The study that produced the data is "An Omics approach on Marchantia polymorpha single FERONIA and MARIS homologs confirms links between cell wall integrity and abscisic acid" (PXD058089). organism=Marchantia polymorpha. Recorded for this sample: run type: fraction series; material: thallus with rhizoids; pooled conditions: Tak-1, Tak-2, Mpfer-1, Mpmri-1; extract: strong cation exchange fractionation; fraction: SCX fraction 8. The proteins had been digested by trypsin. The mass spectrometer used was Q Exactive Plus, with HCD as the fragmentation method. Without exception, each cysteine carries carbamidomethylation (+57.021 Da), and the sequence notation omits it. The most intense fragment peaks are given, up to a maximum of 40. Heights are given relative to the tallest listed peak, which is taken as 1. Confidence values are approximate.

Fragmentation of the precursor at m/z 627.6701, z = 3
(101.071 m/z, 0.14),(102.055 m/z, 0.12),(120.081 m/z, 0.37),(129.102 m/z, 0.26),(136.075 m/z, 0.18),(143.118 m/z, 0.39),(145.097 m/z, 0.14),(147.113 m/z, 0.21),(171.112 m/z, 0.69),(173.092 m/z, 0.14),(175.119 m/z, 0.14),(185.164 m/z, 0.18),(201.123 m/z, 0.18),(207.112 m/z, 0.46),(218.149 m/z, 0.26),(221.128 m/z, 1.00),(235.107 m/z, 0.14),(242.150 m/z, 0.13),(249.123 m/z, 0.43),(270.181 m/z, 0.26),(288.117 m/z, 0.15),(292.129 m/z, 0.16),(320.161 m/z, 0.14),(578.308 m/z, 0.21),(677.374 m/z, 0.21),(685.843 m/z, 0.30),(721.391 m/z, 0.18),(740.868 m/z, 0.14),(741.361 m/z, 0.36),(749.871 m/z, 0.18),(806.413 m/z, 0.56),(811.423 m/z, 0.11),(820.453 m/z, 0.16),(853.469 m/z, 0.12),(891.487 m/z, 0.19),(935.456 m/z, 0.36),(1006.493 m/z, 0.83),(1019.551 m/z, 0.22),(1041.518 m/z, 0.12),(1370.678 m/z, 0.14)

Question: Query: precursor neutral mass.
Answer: Taking the proton mass 1.00728 off the m/z and then multiplying by 3 gives 1879.988 Da.

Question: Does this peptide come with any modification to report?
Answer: Yes. Modification list: deamidation on Q8.

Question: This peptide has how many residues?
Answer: 17 residues.

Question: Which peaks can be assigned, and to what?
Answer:
* 147.113 = y1
* 218.149 = y2
* 811.423 = y7
* 1041.518 = y9
* 1370.678 = y12
* 685.843 = y12^2
* 749.871 = y13^2
* 806.413 = y14^2
* 171.112 = b2
* 270.181 = b3
* 129.102 = y1-18
* 201.123 = y2-17
* 740.868 = y13-18^2
* 741.361 = y13-17^2
* 143.118 = a2
* 101.071 = Q immonium
* 102.055 = E immonium

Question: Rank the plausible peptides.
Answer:
* VAVLQSLQ[+0.9840]TEHDVLEAK (95%)